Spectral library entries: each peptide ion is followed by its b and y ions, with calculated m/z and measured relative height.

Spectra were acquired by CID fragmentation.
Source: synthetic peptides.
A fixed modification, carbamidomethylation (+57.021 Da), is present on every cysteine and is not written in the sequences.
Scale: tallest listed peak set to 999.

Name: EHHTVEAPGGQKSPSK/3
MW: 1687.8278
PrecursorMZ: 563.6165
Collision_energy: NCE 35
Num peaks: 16
267.109 143 b2
404.168 57 b3
418.230 29 y4
443.243 200 y9(2+)
478.762 342 y10(2+)
479.723 29 b9(2+)
505.215 57 b4
543.283 171 y11(2+)
546.325 342 y5
592.817 29 y12(2+)
643.341 228 y13(2+)
711.870 999 y14(2+)
733.326 57 b6
771.868 29 b15(2+)
804.363 86 b7
885.479 29 y9

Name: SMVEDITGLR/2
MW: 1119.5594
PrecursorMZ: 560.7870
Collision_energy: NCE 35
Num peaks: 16
175.119 50 y1
219.080 310 b2
288.203 50 y2
318.148 200 b3
345.224 400 y3
446.272 380 y4
447.191 210 b4
451.751 370 y8(2+)
517.271 30 y9(2+)
674.383 360 y6
675.302 310 b6
776.349 250 b7
803.426 779 y7
833.371 40 b8
902.494 999 y8
946.455 170 b9

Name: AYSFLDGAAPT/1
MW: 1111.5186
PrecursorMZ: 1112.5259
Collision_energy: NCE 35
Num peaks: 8
531.241 20 y6
644.325 80 y7
697.319 60 b6
754.341 20 b7
825.378 210 b8
878.425 450 y9
896.415 999 b9
993.468 60 b10

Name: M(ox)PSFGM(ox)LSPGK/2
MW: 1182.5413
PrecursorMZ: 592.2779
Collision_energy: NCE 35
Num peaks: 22
204.134 49 y2
245.095 341 b2
301.187 682 y3
324.673 24 y6(2+)
332.127 195 b3
353.184 49 y7(2+)
388.219 366 y4
426.718 171 y8(2+)
470.234 146 y9(2+)
479.196 317 b4
501.303 219 y5
518.760 999 y10(2+)
536.217 219 b5
648.339 97 y6
683.253 73 b6
705.360 512 y7
796.337 146 b7
852.428 390 y8
883.369 390 b8
939.460 536 y9
1036.513 219 y10
1037.443 171 b10

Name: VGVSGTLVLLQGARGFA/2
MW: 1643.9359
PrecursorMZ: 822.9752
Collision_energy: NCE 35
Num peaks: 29
294.145 30 y3
343.198 10 b4
450.246 230 y4
501.267 10 b6
521.283 110 y5
578.305 699 y6
614.351 120 b7
651.880 20 y13(2+)
676.406 999 b14(2+)
695.396 210 y14(2+)
704.917 579 b15(2+)
706.363 460 y7
713.419 260 b8
744.930 20 y15(2+)
773.441 10 y16(2+)
778.451 709 b16(2+)
826.503 50 b9
932.531 579 y9
939.587 250 b10
1031.600 360 y10
1067.646 370 b11
1124.667 80 b12
1144.684 110 y11
1195.704 170 b13
1245.731 40 y12
1302.753 60 y13
1351.806 140 b14
1389.785 40 y14
1408.827 30 b15

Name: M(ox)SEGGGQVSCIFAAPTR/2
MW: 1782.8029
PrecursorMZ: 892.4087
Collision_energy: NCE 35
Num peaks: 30
276.167 10 y2
364.117 60 b3
373.219 999 y3
421.139 10 b4
444.257 589 y4
478.160 20 b5
515.294 410 y5
535.182 10 b6
662.362 679 y6
663.240 330 b7
682.343 10 y13(2+)
710.854 30 y14(2+)
762.309 270 b8
775.446 290 y7
818.891 40 y16(2+)
849.341 100 b9
935.477 220 y8
1009.371 50 b10
1022.509 929 y9
1121.577 370 y10
1122.455 500 b11
1249.636 110 y11
1269.524 200 b12
1306.657 90 y12
1340.561 380 b13
1363.679 100 y13
1411.598 769 b14
1420.700 210 y14
1549.743 20 y15
1609.698 40 b16

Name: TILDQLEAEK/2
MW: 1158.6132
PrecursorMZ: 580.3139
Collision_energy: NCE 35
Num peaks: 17
215.139 190 b2
276.155 10 y2
328.223 50 b3
347.193 70 y3
443.250 30 b4
473.248 160 y8(2+)
476.235 80 y4
529.790 30 y9(2+)
571.309 200 b5
589.319 50 y5
684.393 40 b6
717.378 60 y6
813.435 40 b7
832.405 240 y7
884.472 10 b8
945.489 999 y8
1013.515 40 b9

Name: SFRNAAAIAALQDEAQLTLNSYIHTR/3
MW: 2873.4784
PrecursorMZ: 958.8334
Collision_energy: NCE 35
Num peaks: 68
276.167 50 y2
345.190 20 y5(2+)
391.209 30 b3
413.226 310 y3
416.227 20 b8(2+)
445.728 30 y7(2+)
451.746 10 b9(2+)
487.264 40 b10(2+)
502.270 50 y8(2+)
505.252 20 b4
526.310 310 y4
543.806 30 b11(2+)
552.793 50 y9(2+)
576.289 60 b5
607.836 20 b12(2+)
609.336 70 y10(2+)
647.326 130 b6
665.349 40 b13(2+)
673.365 130 y11(2+)
689.373 290 y5
708.883 120 y12(2+)
718.363 270 b7
729.870 70 b14(2+)
765.389 100 b15(2+)
773.405 180 y13(2+)
776.405 440 y6
829.418 210 b16(2+)
830.918 90 y14(2+)
831.447 649 b8
885.960 210 b17(2+)
890.448 869 y7
894.947 90 y15(2+)
902.484 470 b9
936.484 180 b18(2+)
951.489 10 y16(2+)
973.521 410 b10
987.008 160 y17(2+)
993.026 100 b19(2+)
1003.532 549 y8
1022.527 100 y18(2+)
1050.048 80 b20(2+)
1079.069 150 y19(2+)
1086.605 420 b11
1093.564 120 b21(2+)
1104.580 999 y9
1114.587 60 y20(2+)
1150.106 20 y21(2+)
1175.095 100 b22(2+)
1185.624 40 y22(2+)
1214.664 240 b12
1217.664 529 y10
1231.637 160 b23(2+)
1242.646 90 y23(2+)
1300.167 490 b24(2+)
1320.696 80 y24(2+)
1329.691 290 b13
1345.722 320 y11
1350.691 250 b25(2+)
1416.759 140 y12
1458.734 90 b14
1529.771 140 b15
1545.802 80 y13
1657.829 100 b16
1660.829 70 y14
1770.913 100 b17
1788.887 40 y15
1871.961 30 b18
1985.045 10 b19